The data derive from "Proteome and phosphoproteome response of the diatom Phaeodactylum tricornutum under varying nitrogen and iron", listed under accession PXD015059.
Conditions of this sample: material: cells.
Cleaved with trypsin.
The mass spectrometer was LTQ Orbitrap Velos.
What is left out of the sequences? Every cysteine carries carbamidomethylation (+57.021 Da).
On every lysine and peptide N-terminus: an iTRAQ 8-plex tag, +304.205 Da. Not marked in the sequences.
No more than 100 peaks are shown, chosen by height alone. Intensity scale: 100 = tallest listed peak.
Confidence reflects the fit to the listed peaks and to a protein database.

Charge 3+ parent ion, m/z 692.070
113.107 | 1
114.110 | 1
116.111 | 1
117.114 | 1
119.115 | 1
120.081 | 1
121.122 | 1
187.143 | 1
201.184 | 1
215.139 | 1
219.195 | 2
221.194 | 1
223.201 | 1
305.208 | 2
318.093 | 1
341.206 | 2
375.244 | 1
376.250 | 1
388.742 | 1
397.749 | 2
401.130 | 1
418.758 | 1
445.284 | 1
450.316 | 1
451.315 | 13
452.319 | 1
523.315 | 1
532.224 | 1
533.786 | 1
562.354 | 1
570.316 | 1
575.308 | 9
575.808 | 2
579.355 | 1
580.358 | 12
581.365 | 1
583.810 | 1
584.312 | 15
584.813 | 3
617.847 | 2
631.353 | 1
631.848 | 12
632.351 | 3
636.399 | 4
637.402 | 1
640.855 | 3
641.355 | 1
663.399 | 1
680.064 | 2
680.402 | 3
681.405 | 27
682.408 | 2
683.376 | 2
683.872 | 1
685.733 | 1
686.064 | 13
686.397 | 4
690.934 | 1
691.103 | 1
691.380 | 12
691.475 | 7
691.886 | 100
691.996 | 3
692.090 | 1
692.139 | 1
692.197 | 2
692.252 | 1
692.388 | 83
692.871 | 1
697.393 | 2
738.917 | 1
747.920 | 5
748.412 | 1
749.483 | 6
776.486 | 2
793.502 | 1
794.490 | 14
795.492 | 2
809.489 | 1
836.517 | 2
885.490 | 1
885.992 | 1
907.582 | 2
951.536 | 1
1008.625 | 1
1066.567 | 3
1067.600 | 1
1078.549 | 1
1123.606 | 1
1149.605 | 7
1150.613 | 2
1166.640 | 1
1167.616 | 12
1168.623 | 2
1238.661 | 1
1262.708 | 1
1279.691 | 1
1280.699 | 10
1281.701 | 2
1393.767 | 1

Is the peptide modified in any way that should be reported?
Negative.

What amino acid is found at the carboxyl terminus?
K = lysine.

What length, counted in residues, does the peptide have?
Number of residues: 13.

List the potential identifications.
AFLLSDDTLLTEK [0.99]

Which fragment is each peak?
451.315: y1
580.358: y2
681.405: y3
341.206: y3(2+)
794.490: y4
397.749: y4(2+)
907.582: y5
1008.625: y6
1238.661: y8
376.250: b1
523.315: b2
636.399: b3
749.483: b4
836.517: b5
951.536: b6
1066.567: b7
1167.616: b8
1280.699: b9
1393.767: b10
562.354: y2-18
663.399: y3-18
776.486: y4-18
388.742: y4-18(2+)
445.284: y5-18(2+)
1149.605: b8-18
686.064: parent-18(3+)
187.143: internal TL-28
215.139: internal TL
318.093: internal SDD
113.107: reporter ion
114.110: reporter ion
116.111: reporter ion
117.114: reporter ion
119.115: reporter ion
121.122: reporter ion
452.319: y1 iso1
581.365: y2 iso1
637.402: b3 iso1
682.408: y3 iso1
686.397: parent-18(3+) iso1
795.492: y4 iso1
1150.613: b8-18 iso1
1168.623: b8 iso1
1281.701: b9 iso1

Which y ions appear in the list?
y1, y2, y3, y4, y5, y6 and y8.

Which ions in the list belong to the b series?
b1, b2, b3, b4, b5, b6, b7, b8, b9 and b10.

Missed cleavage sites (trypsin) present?
Zero missed sites.